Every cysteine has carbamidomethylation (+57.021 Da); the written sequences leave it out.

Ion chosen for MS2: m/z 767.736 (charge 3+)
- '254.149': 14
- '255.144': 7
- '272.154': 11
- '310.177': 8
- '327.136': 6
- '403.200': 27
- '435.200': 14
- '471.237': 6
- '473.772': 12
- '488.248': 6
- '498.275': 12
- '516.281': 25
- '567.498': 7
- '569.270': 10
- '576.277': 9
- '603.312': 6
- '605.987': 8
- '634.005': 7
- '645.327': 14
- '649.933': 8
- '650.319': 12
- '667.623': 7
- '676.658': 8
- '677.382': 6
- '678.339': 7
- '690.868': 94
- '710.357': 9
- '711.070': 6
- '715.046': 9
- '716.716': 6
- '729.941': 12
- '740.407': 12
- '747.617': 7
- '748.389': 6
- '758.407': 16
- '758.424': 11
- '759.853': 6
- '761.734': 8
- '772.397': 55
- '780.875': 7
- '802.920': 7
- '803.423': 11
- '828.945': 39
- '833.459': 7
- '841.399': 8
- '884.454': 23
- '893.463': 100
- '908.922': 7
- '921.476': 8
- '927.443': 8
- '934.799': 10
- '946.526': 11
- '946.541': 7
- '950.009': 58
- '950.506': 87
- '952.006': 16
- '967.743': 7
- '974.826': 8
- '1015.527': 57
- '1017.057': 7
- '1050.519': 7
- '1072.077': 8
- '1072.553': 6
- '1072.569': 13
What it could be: {"GTLMIELYPEHAPGTVANFLK": "90%"}
Monoisotopic mass: 2300.1875 Da
Matched intensity: 68%
Backbone bonds with an ion: 8 of 20
Protein match: peptidylprolyl isomerase (NEF87_002066, A0ABY6HTA6)
Protein positions: 13-33
Precursor neutral mass: 2300.186 Da
Residues whose order the peaks leave open: G1-T2, P9-A12, P13-K21
Annotation:
- b3-H2O, 254.149
- b4, 403.200
- int PEHA, 435.200
- y9 2+, 473.772
- b5-H2O, 498.275
- b5, 516.281
- b6, 645.327
- b12 2+, 678.339
- y13 2+, 690.868
- y19 3+, 715.046
- b7-H2O, 740.407
- b7, 758.407
- p-H2O 3+, 761.734
- y14 2+, 772.397
- y15 2+, 828.945
- y16-H2O 2+, 884.454
- y16 2+, 893.463
- b8, 921.476
- y9, 946.541
- y17 2+, 950.009
- y17 2+ 13C, 950.506
- y18 2+, 1015.527
- y19 2+, 1072.077

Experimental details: Derived from Candidatus Lokiarchaeum ossiferum. The sample: material: formaldehyde-crosslinked cell lysate; treatment: anti-Lokiactin antibody pull-down; extract: immunoprecipitation, on-bead digest. Digestion of the proteins employed trypsin. Recorded on timsTOF HT.